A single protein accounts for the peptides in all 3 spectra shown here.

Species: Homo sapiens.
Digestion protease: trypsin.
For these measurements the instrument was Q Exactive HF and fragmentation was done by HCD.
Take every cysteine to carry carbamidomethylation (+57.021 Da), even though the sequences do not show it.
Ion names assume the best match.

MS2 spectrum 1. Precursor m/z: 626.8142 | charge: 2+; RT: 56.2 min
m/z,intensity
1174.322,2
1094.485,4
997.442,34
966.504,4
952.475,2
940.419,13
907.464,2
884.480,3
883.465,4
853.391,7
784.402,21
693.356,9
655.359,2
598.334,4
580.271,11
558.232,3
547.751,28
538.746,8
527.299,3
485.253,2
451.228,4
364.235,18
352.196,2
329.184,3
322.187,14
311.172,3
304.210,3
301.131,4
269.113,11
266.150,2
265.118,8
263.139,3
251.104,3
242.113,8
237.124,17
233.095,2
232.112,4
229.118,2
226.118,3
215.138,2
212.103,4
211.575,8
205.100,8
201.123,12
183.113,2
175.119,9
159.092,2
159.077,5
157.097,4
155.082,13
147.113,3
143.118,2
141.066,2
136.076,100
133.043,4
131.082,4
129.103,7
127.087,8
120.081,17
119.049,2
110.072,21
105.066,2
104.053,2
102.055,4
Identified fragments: {"Imm-E": 102.055, "Imm-H": 110.072, "Imm-Y": 136.076, "y2-H2O": 251.104, "y2": 269.113, "b3": 364.235, "internal-LHYA": 485.253, "b4": 527.299, "b5": 598.334, "b6": 655.359, "b7": 784.402, "b8": 883.465, "b9-H2O": 966.504}
Match: LLHYAGEVTYS
Certainty: 99%
Not ruled out: none found

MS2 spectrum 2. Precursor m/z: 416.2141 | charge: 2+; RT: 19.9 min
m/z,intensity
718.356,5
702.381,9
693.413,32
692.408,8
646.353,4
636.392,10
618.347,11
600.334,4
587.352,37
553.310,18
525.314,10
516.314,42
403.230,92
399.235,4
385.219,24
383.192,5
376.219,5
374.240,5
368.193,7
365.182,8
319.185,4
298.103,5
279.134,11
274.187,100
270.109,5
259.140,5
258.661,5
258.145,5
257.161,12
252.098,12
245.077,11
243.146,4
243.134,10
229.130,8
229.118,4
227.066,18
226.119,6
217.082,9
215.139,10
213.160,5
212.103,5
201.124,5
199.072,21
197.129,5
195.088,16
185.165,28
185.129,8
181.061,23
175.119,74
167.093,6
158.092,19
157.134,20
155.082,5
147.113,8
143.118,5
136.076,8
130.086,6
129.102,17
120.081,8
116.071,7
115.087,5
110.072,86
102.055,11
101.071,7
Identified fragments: {"a1": 102.055, "internal-AL-CO": 157.134, "y1-NH3": 158.092, "y1": 175.119, "internal-AL": 185.129, "internal-EV-CO": 201.124, "internal-LE-CO": 215.139, "a2": 217.082, "b2-H2O": 227.066, "internal-EV": 229.118, "internal-LE": 243.134, "b2": 245.077, "y2-NH3": 257.161, "y4++": 258.661, "y2": 274.187, "b3-H2O": 298.103, "y3-H2O": 385.219, "y3": 403.230, "y4": 516.314, "y5": 587.352, "y6": 702.381}
Match: EDALEVR
Certainty: 99%
Not ruled out: none found

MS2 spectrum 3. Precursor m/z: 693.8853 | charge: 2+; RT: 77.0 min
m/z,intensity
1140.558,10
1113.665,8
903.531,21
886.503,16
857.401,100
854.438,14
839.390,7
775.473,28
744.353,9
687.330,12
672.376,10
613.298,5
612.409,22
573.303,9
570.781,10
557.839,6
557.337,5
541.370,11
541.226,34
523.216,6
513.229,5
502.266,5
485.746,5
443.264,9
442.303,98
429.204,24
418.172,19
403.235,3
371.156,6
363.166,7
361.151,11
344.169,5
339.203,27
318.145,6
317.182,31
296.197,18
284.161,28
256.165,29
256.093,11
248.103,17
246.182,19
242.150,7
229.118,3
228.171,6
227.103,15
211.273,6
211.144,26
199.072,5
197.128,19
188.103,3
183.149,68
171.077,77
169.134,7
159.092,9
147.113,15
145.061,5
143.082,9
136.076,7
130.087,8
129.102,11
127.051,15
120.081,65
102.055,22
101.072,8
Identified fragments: {"Imm-Q": 101.072, "Imm-E": 102.055, "b2-H2O": 127.051, "y1-H2O": 129.102, "y1-NH3": 130.087, "Imm-Y": 136.076, "b2": 145.061, "y1": 147.113, "y2-H2O": 228.171, "y2": 246.182, "b3-H2O": 256.093, "internal-VPV": 296.197, "internal-PIQ": 339.203, "internal-QYA": 363.166, "b4": 371.156, "y4": 442.303, "internal-PIQY": 502.266, "y5": 541.370, "y10++": 557.337, "y10++ iso1": 557.839, "internal-PIQYA": 573.303, "y6": 612.409, "internal-PIQYAV": 672.376, "y7": 775.473, "y8-NH3": 886.503, "y8": 903.531, "y10": 1113.665}
Match: GSEPIQYAVPVVK
Certainty: 99%
Not ruled out: none found

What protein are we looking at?
Unconventional myosin-Ic (MYO1C, O00159).

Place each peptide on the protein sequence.
LLHYAGEVTYS (544-554), EDALEVR (727-733), GSEPIQYAVPVVK (915-927).

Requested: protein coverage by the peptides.
31 of 1063 amino acid residues (3%).